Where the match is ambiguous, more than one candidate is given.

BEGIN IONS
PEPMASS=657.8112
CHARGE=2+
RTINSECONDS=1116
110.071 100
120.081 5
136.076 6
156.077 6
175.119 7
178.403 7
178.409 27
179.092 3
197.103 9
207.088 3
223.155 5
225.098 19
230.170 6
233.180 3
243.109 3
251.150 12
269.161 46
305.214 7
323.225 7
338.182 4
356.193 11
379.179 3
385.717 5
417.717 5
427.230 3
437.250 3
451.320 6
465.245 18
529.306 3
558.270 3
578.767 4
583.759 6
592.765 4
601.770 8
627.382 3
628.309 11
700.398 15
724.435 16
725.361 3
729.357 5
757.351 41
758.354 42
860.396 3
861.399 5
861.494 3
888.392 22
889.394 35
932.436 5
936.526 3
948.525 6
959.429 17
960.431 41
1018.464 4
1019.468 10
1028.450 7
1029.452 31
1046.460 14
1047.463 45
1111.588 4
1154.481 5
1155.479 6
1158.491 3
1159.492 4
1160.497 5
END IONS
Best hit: (+304.21)-C(+57.02)YEMASHL, very high, 99%
Modifications: a TMTpro tag on the N-terminus and carbamidomethylation on C1
Theoretical neutral mass: 1313.6069 Da
Precursor mass error: +0.7 ppm
Backbone bonds with an ion: 6 of 7
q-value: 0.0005
Protein's organism: Homo sapiens
Observed mass: 1313.608 Da
Residues the ladder does not order: H7-L8
Explained peaks:
110.071,imm H
269.161,y2
757.351,b3
888.392,b4
465.245,b1
959.429,b5
1046.460,b6
251.150,y2-H2O
356.193,y3
628.309,b2
1028.450,b6-H2O
305.214,tag ion
136.076,imm Y
729.357,a3
1018.464,a6
338.182,y3-H2O
427.230,y4
558.270,y5
860.396,a4
437.250,a1

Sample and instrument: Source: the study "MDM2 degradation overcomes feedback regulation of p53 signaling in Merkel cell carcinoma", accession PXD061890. Sampled organism(s): Homo sapiens. Digestion of the proteins employed trypsin. The mass spectrometer used was Orbitrap Fusion Lumos, with HCD as the fragmentation method.